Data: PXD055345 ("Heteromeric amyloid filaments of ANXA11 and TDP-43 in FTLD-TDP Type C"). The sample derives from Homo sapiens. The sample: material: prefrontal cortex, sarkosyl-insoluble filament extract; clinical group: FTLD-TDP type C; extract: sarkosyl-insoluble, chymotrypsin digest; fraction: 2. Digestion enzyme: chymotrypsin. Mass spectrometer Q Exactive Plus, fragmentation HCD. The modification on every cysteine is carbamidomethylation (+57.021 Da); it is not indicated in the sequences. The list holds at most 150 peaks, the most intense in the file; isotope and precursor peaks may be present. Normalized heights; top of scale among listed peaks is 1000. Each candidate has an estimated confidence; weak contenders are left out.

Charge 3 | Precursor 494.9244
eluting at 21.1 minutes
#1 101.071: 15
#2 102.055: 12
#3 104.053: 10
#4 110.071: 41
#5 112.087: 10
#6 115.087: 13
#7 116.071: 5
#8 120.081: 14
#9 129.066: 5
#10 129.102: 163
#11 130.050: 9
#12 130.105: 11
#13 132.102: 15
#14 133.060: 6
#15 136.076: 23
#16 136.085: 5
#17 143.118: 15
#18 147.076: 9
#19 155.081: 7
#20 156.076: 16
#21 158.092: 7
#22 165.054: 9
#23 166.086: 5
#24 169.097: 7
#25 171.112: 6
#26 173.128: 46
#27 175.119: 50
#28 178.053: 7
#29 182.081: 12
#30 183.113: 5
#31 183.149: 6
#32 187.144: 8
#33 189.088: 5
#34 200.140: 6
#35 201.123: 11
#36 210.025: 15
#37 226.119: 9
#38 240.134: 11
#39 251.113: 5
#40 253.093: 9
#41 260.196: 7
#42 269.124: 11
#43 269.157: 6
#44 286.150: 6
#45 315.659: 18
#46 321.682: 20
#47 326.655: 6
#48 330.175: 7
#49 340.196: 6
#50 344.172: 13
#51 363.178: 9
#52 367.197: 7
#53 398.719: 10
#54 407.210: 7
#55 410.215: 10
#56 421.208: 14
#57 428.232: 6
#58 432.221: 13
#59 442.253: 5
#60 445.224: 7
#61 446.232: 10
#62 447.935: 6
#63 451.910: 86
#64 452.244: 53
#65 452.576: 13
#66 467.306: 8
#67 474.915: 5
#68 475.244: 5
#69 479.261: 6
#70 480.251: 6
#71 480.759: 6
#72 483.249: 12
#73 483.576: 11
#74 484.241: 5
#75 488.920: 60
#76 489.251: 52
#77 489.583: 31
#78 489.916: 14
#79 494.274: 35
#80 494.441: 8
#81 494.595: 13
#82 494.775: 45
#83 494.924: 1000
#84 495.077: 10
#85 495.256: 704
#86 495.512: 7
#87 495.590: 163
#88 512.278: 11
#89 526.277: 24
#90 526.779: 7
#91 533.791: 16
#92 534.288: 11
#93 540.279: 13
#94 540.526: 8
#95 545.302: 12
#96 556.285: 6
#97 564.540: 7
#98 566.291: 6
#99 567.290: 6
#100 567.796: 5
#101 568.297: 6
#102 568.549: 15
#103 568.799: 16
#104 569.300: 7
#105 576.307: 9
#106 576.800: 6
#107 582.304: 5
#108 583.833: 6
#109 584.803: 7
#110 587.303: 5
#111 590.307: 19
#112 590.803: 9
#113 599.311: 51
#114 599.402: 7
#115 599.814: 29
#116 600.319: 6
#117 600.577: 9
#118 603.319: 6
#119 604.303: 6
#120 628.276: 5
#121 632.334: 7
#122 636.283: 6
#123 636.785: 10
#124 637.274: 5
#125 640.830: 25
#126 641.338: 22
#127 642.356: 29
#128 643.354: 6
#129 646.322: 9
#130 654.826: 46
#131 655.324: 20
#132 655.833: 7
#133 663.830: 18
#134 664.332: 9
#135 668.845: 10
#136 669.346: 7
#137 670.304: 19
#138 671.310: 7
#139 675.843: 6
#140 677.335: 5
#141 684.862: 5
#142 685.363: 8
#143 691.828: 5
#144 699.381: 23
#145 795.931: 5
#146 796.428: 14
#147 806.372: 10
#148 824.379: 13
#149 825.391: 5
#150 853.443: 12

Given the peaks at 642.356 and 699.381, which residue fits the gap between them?
Spacing 57.025 -> glycine (G), residue mass 57.021.

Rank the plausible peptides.
ERMGRGPGPLQER
Confidence: confident, 99%

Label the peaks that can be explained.
175.119: y1 +R; 432.221: y3 +QE; 545.302: y4 +L; 642.356: y5 +P; 321.682: y5²⁺; 699.381: y6 +G; 796.428: y7 +P; 398.719: y7²⁺; 853.443: y8 +G; 533.791: y10²⁺ +GR; 599.311: y11²⁺ +M; 451.910: y12³⁺ +R; 286.150: b2 +ER; 315.659: b5²⁺ +MGR; 344.172: b6²⁺ +G; 421.208: b8²⁺ +PG; 526.277: b10²⁺ +PL; 590.307: b11²⁺ +Q; 654.826: b12²⁺ +E; 158.092: y1-NH3; 668.845: y12-NH3²⁺; 269.124: b2-NH3; 670.304: b6-NH3; 824.379: b8-NH3; 646.322: b12-NH3²⁺; 102.055: a1; 488.920: prec-H2O³⁺; 494.924: prec³⁺; 101.071: immonium Q; 104.053: immonium M; 112.087: immonium R-NH3; 452.244: y12³⁺ M+1; 452.576: y12³⁺ M+2; 489.251: prec-H2O³⁺ M+1; 489.583: prec-H2O³⁺ M+2; 489.916: prec-H2O³⁺ M+3; 495.256: prec³⁺ M+1; 495.590: prec³⁺ M+2; 526.779: b10²⁺ M+1; 534.288: y10²⁺ M+1; 599.814: y11²⁺ M+1; 600.319: y11²⁺ M+2; 643.354: y5 M+1; 655.324: b12²⁺ M+1; 669.346: y12-NH3²⁺ M+1; 671.310: b6-NH3 M+1